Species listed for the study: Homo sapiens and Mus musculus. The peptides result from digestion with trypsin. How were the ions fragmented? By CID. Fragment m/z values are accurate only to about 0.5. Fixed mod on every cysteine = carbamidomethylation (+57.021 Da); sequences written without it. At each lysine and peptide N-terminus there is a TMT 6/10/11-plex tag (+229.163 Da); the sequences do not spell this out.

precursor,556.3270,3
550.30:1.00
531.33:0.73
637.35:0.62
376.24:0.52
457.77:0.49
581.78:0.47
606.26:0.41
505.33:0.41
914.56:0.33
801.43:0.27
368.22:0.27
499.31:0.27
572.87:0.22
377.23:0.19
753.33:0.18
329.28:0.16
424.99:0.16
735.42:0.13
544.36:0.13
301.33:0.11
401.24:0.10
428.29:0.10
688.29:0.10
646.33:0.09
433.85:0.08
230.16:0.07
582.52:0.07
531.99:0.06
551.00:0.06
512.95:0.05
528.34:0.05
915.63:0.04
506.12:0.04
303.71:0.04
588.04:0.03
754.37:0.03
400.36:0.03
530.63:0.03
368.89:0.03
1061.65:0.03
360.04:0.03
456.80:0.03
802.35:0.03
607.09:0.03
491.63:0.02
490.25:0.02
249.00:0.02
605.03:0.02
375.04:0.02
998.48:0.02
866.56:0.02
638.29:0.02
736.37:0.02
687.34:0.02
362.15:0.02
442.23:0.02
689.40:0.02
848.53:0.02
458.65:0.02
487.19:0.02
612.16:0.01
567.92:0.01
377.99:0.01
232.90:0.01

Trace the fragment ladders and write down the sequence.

Converting the precursor at m/z 556.3270 (3+) to neutral mass gives 1665.959 Da.

We read the y series from the C-terminus, starting from water plus a proton (19.018):
y1 376.24: +357.22 = K(+229.16)
y2 505.33: +129.09 = E
y3 606.26: +100.93 = T
y4 753.33: +147.07 = F
y5 866.56: +113.23 = L/I
What remains between the final y ion and the whole peptide (MH+)? 800.41 = an unassigned stretch

The b ladder begins at 1.007 (a proton) and is read from the N-terminus:
b 688.29: +687.28 = a gap, perhaps K(+229.16) + T, after taking off the terminal +229.16
b 801.43: +113.14 = L/I
b 914.56: +113.13 = L/I
b 1061.65: +147.09 = F
Interval from the last b ion to the full peptide (MH+ less H2O): 587.31 = an unassigned stretch

Sequence with mass gaps: {687.28}LLFTEK. Each L may be isoleucine.

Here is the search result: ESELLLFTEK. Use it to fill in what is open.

(+229.16)-ESEL accounts for the 687.28 gap (calc. 687.364).
Total: 1665.959 Da calculated, 1665.959 Da from the precursor.

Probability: 0.99
Matched peaks: 550.30 -> prec-H2O³⁺, 531.33 -> b7²⁺, 637.35 -> b9-H2O²⁺, 376.24 -> y1, 457.77 -> b6²⁺, 581.78 -> b8²⁺, 606.26 -> y3, 505.33 -> y2, 914.56 -> b6, 801.43 -> b5, 572.87 -> b8-H2O²⁺, 753.33 -> y4, 735.42 -> y4-H2O, 401.24 -> b5²⁺, 428.29 -> b2-H2O, 688.29 -> b4, 433.85 -> y5²⁺, 915.63 -> b6 13C, 303.71 -> y3²⁺, 754.37 -> y4 13C, 1061.65 -> b7, 802.35 -> b5 13C, 607.09 -> y3 13C, 490.25 -> y6²⁺, 866.56 -> y5, 736.37 -> y4-H2O 13C, 689.40 -> b4 13C